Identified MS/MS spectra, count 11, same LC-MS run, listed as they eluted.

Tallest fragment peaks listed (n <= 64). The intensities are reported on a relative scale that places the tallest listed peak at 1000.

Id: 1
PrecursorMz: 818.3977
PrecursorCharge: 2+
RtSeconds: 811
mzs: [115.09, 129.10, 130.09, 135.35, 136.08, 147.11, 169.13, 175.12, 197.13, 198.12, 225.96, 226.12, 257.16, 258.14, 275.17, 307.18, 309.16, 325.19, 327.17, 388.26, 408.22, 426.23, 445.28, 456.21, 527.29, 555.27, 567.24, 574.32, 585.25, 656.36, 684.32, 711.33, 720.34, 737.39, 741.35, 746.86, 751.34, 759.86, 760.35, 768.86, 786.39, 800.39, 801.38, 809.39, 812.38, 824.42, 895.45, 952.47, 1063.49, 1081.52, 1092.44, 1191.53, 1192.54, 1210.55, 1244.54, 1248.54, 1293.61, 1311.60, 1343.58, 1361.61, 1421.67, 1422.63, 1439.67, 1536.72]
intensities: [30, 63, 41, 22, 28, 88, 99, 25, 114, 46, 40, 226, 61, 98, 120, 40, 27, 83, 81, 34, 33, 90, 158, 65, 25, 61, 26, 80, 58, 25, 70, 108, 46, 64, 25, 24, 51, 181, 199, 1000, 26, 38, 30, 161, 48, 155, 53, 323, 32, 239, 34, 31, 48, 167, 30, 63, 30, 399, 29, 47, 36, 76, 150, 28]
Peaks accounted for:
y1-H2O: 129.10
y1-NH3: 130.09
immonium Y: 136.08
y1: 147.11
a2: 169.13
b2: 197.13
internal PQ-CO: 198.12
internal PQ: 226.12
y2-H2O: 257.16
y2-NH3: 258.14
y2: 275.17
b3-H2O: 307.18
internal PQT-H2O: 309.16
b3: 325.19
internal PQT: 327.17
y3: 388.26
b4-H2O: 408.22
b4: 426.23
y4: 445.28
internal PQTE: 456.21
b5: 555.27
y5: 574.32
internal PQTEE: 585.25
b6: 684.32
y13-H2O++: 711.33
y13++: 720.34
y6: 737.39
b7: 741.35
y14-H2O++: 759.86
y14-NH3++: 760.35
y14++: 768.86
p-H2O++: 809.39
b8: 812.38
y7: 824.42
y8: 895.45
y9: 952.47
y10-H2O: 1063.49
y10: 1081.52
b11: 1191.53
y11-H2O: 1192.54
y11: 1210.55
b12: 1248.54
y12-H2O: 1293.61
y12: 1311.60
b13: 1361.61
y13-H2O: 1421.67
y13-NH3: 1422.63
y13: 1439.67
y14: 1536.72
Peptide matches:
1) VPQTEEGASYEGIQK (confidence 99%)

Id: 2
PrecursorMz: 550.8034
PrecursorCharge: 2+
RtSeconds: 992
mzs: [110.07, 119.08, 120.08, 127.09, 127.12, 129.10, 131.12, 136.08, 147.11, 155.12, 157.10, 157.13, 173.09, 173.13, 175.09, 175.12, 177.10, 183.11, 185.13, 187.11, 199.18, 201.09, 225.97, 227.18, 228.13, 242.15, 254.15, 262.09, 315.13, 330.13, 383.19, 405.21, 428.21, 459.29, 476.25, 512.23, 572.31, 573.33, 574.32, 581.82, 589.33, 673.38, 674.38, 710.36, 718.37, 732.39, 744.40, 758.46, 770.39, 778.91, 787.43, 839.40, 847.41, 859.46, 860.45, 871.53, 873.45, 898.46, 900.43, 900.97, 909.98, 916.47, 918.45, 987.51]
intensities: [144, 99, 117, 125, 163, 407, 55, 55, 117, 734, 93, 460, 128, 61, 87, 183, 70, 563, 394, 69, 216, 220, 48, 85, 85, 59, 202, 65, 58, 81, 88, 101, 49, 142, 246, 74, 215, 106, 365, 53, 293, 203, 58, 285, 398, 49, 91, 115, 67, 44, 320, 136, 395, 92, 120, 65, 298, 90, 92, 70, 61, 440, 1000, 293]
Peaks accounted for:
y1-H2O: 129.10
y1: 147.11
a2: 157.13
b2: 185.13
internal AEN: 315.13
b4: 428.21
y4: 459.29
y5: 574.32
y6: 673.38
y7: 787.43
y8-H2O: 898.46
y8: 916.47
y9: 987.51
Peptide matches:
1) LAENVDAQLK (confidence 99%)

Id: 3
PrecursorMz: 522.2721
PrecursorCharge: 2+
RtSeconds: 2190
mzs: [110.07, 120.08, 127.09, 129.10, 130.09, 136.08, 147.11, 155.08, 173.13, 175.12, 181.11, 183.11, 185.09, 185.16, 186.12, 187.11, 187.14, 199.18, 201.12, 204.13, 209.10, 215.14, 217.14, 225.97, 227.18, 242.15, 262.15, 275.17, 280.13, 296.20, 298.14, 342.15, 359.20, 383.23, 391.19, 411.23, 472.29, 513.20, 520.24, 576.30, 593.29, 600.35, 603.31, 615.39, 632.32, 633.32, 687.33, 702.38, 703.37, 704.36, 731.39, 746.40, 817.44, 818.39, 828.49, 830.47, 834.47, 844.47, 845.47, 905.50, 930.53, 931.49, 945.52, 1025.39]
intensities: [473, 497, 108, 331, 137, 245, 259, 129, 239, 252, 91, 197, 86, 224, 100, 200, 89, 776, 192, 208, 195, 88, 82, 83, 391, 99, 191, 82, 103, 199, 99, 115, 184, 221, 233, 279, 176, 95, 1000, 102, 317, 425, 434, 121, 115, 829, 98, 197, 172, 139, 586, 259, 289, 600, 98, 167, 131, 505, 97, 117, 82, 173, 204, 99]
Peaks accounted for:
y1: 175.12
y2: 262.15
b3-H2O: 280.13
b3: 298.14
a4: 383.23
y3: 391.19
b4: 411.23
y4: 520.24
y5: 633.32
y6: 746.40
y7: 845.47
Peptide matches:
1) [Gln->pyro-Glu]-QSVLLEESR (confidence 99%)
Another precursor seems to contribute: VTLMQLPSR/2 at m/z 522.80, with b2 201.12, y3 359.20, y4 472.29, y5 600.35, y6 731.39, y7 844.47, y8 945.52

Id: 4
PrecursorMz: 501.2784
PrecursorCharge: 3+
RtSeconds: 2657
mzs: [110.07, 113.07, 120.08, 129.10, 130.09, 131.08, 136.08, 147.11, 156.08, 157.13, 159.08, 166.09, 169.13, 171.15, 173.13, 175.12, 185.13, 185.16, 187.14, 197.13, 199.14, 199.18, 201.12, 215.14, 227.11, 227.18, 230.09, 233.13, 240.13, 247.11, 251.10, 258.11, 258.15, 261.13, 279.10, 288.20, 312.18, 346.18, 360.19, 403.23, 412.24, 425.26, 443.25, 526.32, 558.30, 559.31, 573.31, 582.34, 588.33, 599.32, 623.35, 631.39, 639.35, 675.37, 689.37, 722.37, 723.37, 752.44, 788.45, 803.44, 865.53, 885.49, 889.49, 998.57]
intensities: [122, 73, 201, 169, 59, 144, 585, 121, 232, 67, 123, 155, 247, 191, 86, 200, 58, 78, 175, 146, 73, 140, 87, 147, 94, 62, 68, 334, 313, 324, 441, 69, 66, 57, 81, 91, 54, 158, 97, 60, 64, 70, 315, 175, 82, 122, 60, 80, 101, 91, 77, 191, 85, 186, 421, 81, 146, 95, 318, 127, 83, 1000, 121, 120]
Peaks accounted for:
immonium H: 110.07
a2: 131.08
immonium Y: 136.08
b2: 159.08
internal PV-CO: 169.13
internal VV-CO: 171.15
internal TV-CO: 173.13
y1: 175.12
internal TL-CO: 187.14
internal PV: 197.13
internal VV: 199.14
internal TV: 201.12
internal TL: 215.14
internal M[Oxidation]I-CO: 233.13
b3-H2O: 240.13
internal VM[Oxidation]: 247.11
b3: 258.15
internal M[Oxidation]I: 261.13
y2: 312.18
internal VVM[Oxidation]: 346.18
internal VM[Oxidation]I: 360.19
y3: 425.26
y7++: 443.25
y4: 526.32
y9++: 573.31
b6-H2O: 599.32
y5: 689.37
y6: 788.45
y7: 885.49
y8: 998.57
Peptide matches:
1) GTVVM[Oxidation]IPVYTLHR (confidence 99%)

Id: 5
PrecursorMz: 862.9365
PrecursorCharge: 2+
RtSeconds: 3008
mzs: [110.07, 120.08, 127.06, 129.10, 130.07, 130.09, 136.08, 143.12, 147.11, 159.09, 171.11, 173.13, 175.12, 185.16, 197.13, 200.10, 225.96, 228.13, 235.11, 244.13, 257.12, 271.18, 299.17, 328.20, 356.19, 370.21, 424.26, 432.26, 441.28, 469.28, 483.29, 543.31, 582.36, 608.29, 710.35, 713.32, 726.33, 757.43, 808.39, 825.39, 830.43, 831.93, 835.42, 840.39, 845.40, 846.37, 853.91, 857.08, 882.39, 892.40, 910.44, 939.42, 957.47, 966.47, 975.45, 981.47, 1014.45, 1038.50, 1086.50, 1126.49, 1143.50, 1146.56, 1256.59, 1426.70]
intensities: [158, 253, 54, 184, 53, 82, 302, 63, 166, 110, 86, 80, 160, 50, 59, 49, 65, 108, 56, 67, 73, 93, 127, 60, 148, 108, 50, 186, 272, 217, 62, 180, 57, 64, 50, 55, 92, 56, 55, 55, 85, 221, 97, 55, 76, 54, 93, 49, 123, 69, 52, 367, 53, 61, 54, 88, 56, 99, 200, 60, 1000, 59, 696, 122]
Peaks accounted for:
immonium F: 120.08
immonium Y: 136.08
a2: 143.12
b2: 171.11
y1: 175.12
internal AGA: 200.10
b3: 228.13
internal AGAG: 257.12
a4: 271.18
b4: 299.17
a5: 328.20
b5: 356.19
y4: 432.26
a6: 441.28
b6: 469.28
b7: 582.36
y6: 710.35
y8: 882.39
y9: 939.42
y10: 1086.50
y11-NH3: 1126.49
y11: 1143.50
y12: 1256.59
y14: 1426.70
Peptide matches:
1) VAGAGIIGFGGDYDGVTR (confidence 99%)

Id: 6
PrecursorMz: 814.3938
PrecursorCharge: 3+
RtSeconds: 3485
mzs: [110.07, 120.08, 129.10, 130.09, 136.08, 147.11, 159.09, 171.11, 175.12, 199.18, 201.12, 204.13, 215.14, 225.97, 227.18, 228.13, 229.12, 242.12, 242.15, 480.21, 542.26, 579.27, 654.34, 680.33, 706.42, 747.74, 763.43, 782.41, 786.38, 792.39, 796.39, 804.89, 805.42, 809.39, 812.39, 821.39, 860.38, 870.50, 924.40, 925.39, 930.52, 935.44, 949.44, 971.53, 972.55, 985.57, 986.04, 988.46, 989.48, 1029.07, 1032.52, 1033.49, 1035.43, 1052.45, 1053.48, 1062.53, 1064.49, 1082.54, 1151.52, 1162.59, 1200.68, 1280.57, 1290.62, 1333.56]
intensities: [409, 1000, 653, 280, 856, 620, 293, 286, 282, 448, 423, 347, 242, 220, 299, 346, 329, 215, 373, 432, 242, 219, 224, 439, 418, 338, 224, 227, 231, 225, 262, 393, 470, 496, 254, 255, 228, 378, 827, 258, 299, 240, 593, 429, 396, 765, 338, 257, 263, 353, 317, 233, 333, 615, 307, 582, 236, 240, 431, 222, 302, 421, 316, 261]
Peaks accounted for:
immonium F: 120.08
y1-H2O: 129.10
y1-NH3: 130.09
y1: 147.11
y2: 204.13
b3: 242.15
y4: 480.21
y5: 579.27
y6: 680.33
y7: 809.39
y8: 924.40
b9: 949.44
y9-CH4SO: 988.46
y9-CH4SO isotope: 989.48
y9-NH3: 1035.43
y9: 1052.45
b10: 1062.53
y10: 1151.52
y11: 1280.57
b12: 1290.62
Peptide matches:
1) GAIVM[Oxidation]QGFELVEVQDETVM[Oxidation]EGK (confidence 99%)

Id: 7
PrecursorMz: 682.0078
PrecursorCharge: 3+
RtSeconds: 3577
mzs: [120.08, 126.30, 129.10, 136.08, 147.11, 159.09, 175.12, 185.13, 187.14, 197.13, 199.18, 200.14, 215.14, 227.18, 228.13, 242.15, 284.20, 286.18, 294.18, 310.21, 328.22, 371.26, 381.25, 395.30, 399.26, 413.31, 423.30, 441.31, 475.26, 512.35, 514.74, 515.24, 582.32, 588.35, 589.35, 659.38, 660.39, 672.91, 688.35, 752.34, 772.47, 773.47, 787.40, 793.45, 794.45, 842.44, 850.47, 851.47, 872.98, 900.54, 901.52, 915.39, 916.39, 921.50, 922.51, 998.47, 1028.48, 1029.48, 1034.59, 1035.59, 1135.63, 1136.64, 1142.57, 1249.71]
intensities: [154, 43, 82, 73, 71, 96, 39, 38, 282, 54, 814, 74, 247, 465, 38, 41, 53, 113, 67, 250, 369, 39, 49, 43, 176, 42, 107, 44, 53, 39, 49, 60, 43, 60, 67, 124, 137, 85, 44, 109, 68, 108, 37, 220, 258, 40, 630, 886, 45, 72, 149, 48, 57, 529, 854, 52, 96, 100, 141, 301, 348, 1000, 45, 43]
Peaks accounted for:
immonium F: 120.08
y1-H2O: 129.10
immonium Y: 136.08
y1: 147.11
immonium W: 159.09
a2: 200.14
b2: 228.13
y6: 752.34
y7-CH4SO: 787.40
b8-H2O: 842.44
y8: 998.47
Peptide matches:
1) QVLM[Oxidation]TTLGWFVGYHM[Oxidation]TK (confidence 90%)
Another precursor seems to contribute: IITLAGPTTSIFK/2 at m/z 681.40, with b2 227.18, y2 294.18, b3 328.22, b4 441.31, b5 512.35, y7 793.45, y8 850.47, y9 921.50, y10 1034.59, y11 1135.63

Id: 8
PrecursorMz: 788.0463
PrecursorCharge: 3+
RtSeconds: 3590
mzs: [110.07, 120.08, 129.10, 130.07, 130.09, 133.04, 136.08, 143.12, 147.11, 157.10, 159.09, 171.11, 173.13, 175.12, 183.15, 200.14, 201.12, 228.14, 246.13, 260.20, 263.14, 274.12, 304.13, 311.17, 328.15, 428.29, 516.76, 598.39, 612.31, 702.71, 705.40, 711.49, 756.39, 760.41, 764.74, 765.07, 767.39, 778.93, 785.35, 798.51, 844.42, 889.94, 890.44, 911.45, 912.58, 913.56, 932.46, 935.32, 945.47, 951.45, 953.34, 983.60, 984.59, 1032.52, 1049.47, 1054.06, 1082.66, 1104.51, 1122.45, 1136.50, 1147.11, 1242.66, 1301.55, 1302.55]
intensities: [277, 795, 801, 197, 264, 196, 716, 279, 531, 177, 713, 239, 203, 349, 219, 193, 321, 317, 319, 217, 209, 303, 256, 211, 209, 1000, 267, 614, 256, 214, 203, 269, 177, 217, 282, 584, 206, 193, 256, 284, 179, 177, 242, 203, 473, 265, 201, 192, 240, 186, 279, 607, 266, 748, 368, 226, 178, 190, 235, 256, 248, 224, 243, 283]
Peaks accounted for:
y1-H2O: 129.10
y1-NH3: 130.09
y1: 147.11
y2: 260.20
internal PTE: 328.15
y4: 428.29
y6: 598.39
y14++: 705.40
y7: 711.49
y8: 798.51
b8-H2O: 935.32
b8: 953.34
y10: 983.60
y11: 1082.66
Peptide matches:
1) QDM[Oxidation]DQAM[Oxidation]TPTEVANSLGLPALK (confidence 90%)

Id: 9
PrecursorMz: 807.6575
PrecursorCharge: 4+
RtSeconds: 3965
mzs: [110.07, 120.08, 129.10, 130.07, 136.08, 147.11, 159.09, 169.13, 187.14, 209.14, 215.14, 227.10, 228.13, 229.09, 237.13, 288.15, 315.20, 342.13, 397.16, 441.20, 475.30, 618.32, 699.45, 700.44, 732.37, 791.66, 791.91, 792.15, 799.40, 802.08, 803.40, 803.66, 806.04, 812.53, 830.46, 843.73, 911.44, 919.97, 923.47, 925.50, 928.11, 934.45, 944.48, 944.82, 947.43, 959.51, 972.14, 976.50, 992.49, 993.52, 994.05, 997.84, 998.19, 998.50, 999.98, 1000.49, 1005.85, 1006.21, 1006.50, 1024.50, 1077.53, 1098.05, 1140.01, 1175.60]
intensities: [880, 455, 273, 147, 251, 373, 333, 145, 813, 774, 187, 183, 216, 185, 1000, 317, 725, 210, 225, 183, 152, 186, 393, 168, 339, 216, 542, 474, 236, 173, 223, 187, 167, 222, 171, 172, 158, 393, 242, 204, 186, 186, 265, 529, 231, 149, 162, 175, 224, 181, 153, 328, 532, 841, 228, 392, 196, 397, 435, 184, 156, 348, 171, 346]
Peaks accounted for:
immonium H: 110.07
y1-H2O: 129.10
y1: 147.11
immonium W: 159.09
a2: 209.14
b2: 237.13
y3: 315.20
b3: 397.16
y9++: 475.30
y7: 699.45
p-CH4SO++++: 791.66
p-CH4SO++++ isotope: 791.91
p-CH4SO++++ 2nd isotope: 792.15
p-NH3++++: 803.40
p-NH3++++ isotope: 803.66
b22+++: 806.04
y8: 812.53
b23+++: 843.73
y27+++: 944.48
y27+++ isotope: 944.82
y19++: 993.52
y28+++: 997.84
b21++: 1140.01
Peptide matches:
1) HVC[Carbamidomethyl]PSASGWM[Oxidation]IHLEDGVISADHIISALPAK (confidence 90%)

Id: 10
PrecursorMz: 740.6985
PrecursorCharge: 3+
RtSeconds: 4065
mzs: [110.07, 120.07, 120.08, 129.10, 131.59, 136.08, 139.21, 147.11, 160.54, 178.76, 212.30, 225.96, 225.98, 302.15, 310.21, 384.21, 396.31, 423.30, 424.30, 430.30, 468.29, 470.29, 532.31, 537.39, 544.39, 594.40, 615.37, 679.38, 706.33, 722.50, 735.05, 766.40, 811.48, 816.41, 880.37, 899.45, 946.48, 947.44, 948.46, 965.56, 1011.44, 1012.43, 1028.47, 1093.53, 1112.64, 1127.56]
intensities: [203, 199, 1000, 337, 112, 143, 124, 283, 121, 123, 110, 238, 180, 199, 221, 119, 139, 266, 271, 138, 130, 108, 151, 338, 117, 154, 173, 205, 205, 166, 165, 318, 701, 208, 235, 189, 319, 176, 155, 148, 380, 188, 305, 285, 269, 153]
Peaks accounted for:
immonium F: 120.08
y1-H2O: 129.10
y1: 147.11
internal PIV: 310.21
b4: 470.29
y6: 532.31
y7: 679.38
y8: 766.40
b8: 946.48
y10-NH3: 1011.44
y10: 1028.47
b9: 1093.53
y11: 1127.56
Peptide matches:
1) KMPIVFDDFVDM[Oxidation]SFGTGAVK (confidence 90%)

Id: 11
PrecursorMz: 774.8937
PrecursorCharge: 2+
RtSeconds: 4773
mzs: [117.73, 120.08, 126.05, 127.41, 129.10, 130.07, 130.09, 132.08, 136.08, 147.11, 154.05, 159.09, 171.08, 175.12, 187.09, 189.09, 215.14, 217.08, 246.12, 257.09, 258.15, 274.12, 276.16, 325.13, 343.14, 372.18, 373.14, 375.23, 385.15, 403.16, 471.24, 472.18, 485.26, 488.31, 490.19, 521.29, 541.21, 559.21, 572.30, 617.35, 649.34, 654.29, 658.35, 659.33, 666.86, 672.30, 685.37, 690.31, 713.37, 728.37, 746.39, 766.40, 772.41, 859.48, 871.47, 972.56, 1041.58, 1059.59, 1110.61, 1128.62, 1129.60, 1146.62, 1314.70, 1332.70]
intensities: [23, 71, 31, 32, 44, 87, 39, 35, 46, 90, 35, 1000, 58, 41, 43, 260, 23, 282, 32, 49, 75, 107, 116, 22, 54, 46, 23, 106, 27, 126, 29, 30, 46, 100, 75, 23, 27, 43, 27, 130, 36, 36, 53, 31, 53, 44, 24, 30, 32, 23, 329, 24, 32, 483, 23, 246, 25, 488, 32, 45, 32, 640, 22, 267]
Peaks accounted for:
y1-H2O: 129.10
y1-NH3: 130.09
y1: 147.11
immonium W: 159.09
a2: 189.09
b2: 217.08
internal WS-CO: 246.12
y2-H2O: 258.15
internal WS: 274.12
y2: 276.16
internal LEE: 372.18
y3: 375.23
b3-H2O: 385.15
b3: 403.16
b4-H2O: 472.18
y4: 488.31
b4: 490.19
y9-H2O++: 521.29
b5-H2O: 559.21
y5: 617.35
y11-NH3++: 658.35
y11++: 666.86
b6-H2O: 672.30
b6: 690.31
y6: 746.39
y7: 859.48
y8: 972.56
y9-H2O: 1041.58
y9: 1059.59
y10-H2O: 1128.62
y10-NH3: 1129.60
y10: 1146.62
y11-H2O: 1314.70
y11: 1332.70
Peptide matches:
1) SEWSSLLEELVEK (confidence 99%)

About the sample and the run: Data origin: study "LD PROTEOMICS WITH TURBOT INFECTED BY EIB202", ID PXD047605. The analysed material came from Scophthalmus maximus. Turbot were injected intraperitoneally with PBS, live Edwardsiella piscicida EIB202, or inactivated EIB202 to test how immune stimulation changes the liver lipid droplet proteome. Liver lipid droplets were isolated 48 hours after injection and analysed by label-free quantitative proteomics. Conditions of this sample: material: liver lipid droplets; time: 48 hours post-injection; treatment: PBS injection (control). Peptides were generated by digestion with trypsin. The mass spectrometer used was Q Exactive HF, with HCD as the fragmentation method.